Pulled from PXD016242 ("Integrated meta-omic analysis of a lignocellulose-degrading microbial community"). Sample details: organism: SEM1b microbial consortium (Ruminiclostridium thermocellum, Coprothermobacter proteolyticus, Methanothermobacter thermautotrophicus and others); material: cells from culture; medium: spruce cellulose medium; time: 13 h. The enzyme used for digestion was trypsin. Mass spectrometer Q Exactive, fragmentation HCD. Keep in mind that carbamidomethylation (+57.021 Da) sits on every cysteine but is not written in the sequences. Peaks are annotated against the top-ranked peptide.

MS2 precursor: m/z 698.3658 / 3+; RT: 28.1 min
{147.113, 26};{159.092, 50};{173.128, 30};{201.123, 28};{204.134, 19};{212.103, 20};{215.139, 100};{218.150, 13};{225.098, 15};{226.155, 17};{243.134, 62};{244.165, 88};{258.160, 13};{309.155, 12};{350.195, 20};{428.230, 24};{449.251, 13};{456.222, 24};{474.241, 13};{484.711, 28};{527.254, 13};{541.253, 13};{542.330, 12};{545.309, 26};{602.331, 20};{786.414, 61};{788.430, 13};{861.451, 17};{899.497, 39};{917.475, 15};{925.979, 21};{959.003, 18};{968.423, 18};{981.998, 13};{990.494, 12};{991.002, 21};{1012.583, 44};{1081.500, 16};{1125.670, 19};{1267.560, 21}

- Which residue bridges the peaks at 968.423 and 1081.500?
  Between the peaks lies a gap of 113.077, matching leucine or isoleucine (L/I), for which the residue mass is 113.084.

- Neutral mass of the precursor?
  The neutral mass is 2092.076 Da, from (m/z − 1.00728) × 3.

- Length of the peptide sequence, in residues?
  Peptide length = 19 residues.

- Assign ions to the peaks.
  147.113 y1
173.128 internal-IS-CO
201.123 internal-IS
212.103 internal-NP
215.139 a2
226.155 y2-H2O
243.134 b2
244.165 y2
309.155 internal-PGPG
350.195 y7++
449.251 internal-PTHI
456.222 internal-PGPGF
484.711 b8++
541.253 b9++
545.309 y5
602.331 y6
786.414 y8
861.451 y16++
899.497 y9
925.979 y17++
968.423 b8
990.494 y18++
991.002 y18++ 13C
1012.583 y10
1081.500 b9
1125.670 y11

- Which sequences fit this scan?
  IEEM(ox)NPTHIIISPGPGFPK 99%

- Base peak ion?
  m/z: 215.139 | Ion: a2 | Description: the first 2 residues (IE), charge 1+, minus CO